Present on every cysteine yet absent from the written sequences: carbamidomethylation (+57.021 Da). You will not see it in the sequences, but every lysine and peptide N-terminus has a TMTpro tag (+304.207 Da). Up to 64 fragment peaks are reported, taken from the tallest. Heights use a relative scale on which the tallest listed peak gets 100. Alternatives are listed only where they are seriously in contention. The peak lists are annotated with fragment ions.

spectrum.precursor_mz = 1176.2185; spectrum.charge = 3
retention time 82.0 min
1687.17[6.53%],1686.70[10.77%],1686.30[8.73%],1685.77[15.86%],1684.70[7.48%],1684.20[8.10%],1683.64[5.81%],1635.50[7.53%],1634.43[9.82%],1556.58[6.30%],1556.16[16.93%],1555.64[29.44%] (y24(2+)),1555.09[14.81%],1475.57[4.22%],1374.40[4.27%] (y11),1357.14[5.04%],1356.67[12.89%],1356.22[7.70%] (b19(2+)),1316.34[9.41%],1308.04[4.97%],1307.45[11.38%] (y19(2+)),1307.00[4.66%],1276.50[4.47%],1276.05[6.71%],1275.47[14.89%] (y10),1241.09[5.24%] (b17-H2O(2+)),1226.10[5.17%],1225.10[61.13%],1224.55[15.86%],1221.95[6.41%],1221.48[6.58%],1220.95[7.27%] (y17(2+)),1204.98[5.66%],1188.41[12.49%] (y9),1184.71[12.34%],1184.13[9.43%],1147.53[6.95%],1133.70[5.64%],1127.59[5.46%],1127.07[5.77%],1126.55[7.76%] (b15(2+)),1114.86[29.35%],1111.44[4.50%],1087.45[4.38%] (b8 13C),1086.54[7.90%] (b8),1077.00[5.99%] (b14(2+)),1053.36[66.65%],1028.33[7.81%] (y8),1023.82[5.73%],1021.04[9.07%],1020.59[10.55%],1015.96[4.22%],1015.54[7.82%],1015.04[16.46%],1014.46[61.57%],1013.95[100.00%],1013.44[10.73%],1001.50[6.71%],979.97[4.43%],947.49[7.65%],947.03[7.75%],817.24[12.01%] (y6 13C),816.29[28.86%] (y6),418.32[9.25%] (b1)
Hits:
1) LPAQTVGDVKCDMEVSCPDGYTCCR | fairly confident
Modified residues: only the fixed ones; Bond coverage: 8 of 24

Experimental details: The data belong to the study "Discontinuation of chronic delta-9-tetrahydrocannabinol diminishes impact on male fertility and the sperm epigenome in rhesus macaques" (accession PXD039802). The sample under study is from Macaca mulatta. Adult male rhesus macaques consumed daily THC edibles with stepwise dose increases, then stopped THC; each animal served as its own control. Seminal fluid was sampled before THC, at moderate and heavy THC doses, and after discontinuation, and compared by TMT quantitative proteomics. Experimental condition: run type: fraction series; material: seminal fluid; mixed conditions: pre-THC, moderate THC, heavy THC and post-discontinuation samples plus pooled reference. Peptides were generated by digestion with trypsin. Instrument used: Orbitrap Fusion. Fragment m/z values are accurate only to about 0.5.